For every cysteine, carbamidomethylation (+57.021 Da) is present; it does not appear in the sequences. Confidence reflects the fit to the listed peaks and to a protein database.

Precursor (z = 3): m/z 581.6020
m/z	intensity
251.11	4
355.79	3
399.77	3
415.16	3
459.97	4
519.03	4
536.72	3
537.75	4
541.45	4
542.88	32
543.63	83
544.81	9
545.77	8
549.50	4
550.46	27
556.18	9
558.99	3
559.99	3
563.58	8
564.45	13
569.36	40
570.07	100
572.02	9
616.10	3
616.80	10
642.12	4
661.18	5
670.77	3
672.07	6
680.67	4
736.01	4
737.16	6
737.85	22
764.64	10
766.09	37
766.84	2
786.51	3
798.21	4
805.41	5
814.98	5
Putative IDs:
- NPGNQAAYEHFETMK[Label:13C(6)] - 99%
PTMs: a heavy SILAC label on K15
Elemental formula: C69[13C]6H109N21O25S
Calculated mass: 1741.7825 Da
Share of listed intensity explained: 34%
Backbone bonds with an ion: 4 of 14
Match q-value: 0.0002
Protein: Vinculin (Vcl, Q64727)
Protein positions: 685-699
Organism: Mus musculus
Order taken from the database: N4-Q5, A6-K15
Fragment matches:
| m/z | ion |
|---|---|
| 616.80 | y10 2+ |
| 737.85 | y12 2+ |
| 766.09 | y13 2+ |
| 814.98 | y14 2+ |
| 543.63 | y14 3+ |
| 251.11 | b3-H2O |
| 564.45 | b6-H2O |

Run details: Sample from Mus musculus. Experimental condition: strain: TtT/GF; material: cultured cells; silac mix: vehicle (light) and TGFβ (heavy); fraction: fraction 9. Protease used: trypsin. Mass spectrometer used: LTQ Orbitrap. MS2 resolution: low (0.5 m/z tolerance).